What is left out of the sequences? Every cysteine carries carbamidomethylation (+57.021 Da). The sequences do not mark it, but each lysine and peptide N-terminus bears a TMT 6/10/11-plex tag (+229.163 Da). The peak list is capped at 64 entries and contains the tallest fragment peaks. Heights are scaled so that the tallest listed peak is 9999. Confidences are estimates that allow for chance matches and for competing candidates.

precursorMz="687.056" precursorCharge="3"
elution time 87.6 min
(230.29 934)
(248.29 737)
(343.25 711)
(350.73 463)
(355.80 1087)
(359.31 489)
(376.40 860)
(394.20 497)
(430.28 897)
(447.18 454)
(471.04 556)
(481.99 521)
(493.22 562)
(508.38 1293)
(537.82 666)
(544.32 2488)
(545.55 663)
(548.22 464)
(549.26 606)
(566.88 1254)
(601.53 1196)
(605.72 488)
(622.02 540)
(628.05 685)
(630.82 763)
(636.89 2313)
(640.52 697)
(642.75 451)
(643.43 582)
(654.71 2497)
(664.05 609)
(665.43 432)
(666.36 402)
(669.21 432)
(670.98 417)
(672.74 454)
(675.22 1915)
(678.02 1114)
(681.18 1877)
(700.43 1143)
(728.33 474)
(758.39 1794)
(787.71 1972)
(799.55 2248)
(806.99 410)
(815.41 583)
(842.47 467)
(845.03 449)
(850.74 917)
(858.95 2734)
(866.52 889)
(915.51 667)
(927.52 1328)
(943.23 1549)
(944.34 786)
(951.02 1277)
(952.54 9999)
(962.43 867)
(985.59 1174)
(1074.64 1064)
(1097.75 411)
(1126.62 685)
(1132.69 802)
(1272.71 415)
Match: EANPSAQFWVKPAR [near certain, 99%]
Molecular formula: C89[13C]8H149N23[15N]2O24
Matched intensity: 34%
Bonds covered: 10 of 13
Observed mass: 2058.146 Da
Stretches of unproven order: P4-S5, A6-Q7, P12-A13
Peak labels:
343.25 y3
350.73 y4(2+)
799.55 y5
985.59 y6
1132.69 y7
566.88 y7(2+)
758.39 y11(2+)
815.41 y12(2+)
359.31 b1
430.28 b2
544.32 b3
728.33 b5
927.52 b7
1074.64 b8
537.82 b8(2+)
858.95 b11(2+)
943.23 b13(2+)
700.43 y4 or a5
681.18 parent-H2O(3+)

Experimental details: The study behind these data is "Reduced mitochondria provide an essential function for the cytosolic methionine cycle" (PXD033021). Organism of origin: Paratrimastix pyriformis. Sample details: material: cells; tmt channels: differential centrifugation subcellular fractions (LOPIT). Digestion of the proteins employed trypsin. Instrument = Orbitrap Fusion; fragmentation = CID. Fragment tolerance: 0.5 m/z.